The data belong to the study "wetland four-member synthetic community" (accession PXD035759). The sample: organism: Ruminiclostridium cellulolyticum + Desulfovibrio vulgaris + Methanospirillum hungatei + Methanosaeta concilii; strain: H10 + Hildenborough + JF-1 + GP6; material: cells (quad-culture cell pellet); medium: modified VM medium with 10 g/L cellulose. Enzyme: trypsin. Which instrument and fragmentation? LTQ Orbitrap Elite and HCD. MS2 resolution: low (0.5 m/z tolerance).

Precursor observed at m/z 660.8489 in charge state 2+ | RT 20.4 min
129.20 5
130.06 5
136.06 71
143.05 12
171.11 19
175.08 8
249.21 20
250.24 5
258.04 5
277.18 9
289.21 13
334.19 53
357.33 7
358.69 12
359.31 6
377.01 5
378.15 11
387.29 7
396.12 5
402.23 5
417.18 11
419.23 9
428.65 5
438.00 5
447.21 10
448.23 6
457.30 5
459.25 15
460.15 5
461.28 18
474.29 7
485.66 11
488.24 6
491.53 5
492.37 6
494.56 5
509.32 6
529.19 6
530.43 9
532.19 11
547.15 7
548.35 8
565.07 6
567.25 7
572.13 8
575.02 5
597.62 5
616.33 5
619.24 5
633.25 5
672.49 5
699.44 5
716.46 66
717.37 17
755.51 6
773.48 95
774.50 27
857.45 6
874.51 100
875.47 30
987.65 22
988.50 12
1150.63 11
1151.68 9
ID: AVYLTGPSAGSAAR
Estimated confidence: 0.99
Mods: none
Calculated monoisotopic mass: 1319.6834 Da
Precursor mass error: -0.1 ppm
Bond coverage: 8 of 13
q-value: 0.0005
Protein match: DUF4015 domain-containing protein (Ccel_2402, B8I5J6)
Residues: 105-118
Organism: Ruminiclostridium cellulolyticum
Peak annotations: {"136.06": "imm Y", "143.05": "a2", "171.11": "b2", "175.08": "y1", "334.19": "b3", "358.69": "y8 2+", "419.23": "a4", "438.00": "y10 2+", "447.21": "b4", "461.28": "y5", "530.43": "b5-H2O", "532.19": "y6", "548.35": "b5", "699.44": "y8-NH3", "716.46": "y8", "717.37": "y8 M+1", "755.51": "y9-H2O", "773.48": "y9", "774.50": "y9 M+1", "857.45": "y10-NH3", "874.51": "y10", "875.47": "y10 M+1", "987.65": "y11", "988.50": "y11 M+1", "1150.63": "y12", "1151.68": "y12 M+1"}